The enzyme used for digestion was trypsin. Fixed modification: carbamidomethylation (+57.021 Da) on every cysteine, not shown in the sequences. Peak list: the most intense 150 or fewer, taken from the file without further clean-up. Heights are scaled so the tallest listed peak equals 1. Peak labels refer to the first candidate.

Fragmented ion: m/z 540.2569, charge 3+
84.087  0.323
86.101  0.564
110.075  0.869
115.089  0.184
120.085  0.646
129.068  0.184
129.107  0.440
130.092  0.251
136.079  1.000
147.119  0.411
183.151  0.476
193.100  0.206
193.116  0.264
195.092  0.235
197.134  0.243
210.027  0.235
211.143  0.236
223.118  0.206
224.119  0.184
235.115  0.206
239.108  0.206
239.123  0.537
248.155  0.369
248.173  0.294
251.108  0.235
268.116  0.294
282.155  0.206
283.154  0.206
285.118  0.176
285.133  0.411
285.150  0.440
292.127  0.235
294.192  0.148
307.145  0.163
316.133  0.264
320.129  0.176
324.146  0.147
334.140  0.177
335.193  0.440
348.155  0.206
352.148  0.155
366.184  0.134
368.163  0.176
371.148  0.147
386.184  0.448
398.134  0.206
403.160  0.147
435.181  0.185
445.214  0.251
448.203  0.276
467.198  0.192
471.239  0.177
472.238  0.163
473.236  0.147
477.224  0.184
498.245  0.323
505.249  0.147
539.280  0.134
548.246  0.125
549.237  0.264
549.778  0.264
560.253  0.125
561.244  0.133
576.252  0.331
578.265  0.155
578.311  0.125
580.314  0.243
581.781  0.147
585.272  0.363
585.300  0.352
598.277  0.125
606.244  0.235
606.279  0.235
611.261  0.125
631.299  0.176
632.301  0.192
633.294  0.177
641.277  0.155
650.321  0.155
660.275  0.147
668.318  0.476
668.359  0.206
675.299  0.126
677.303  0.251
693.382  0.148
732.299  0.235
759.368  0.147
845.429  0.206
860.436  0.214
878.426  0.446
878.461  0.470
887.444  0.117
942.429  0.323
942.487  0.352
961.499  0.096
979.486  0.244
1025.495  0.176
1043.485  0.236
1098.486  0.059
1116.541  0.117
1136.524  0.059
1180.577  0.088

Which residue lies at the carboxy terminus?
Lysine, written K.

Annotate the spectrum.
129.068 = b2 | 248.155 = y2 | 292.127 = b3 | 335.193 = y3 | 498.245 = y4 | 561.244 = b10++ | 576.252 = b5 | 581.781 = y10-H2O++ | 585.300 = y5 | 668.318 = y6-CH4SO | 677.303 = b6 | 732.299 = y6 | 845.429 = y7 | 878.461 = y8-CH4SO | 887.444 = b8 | 942.487 = y8 | 1025.495 = y9-H2O | 1043.485 = y9 | 1180.577 = y10

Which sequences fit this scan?
AGYFHTPIM[+15.9949]SYSTK (99%)

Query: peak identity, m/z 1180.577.
The signal at m/z 1180.577 is annotated y10: the last 10 residues (HTPIMSYSTK), charge 1+.

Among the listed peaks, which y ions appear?
y2, y3, y4, y5, y6, y7, y8, y9 and y10.

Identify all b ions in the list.
b2, b3, b5, b6, b8 and b10.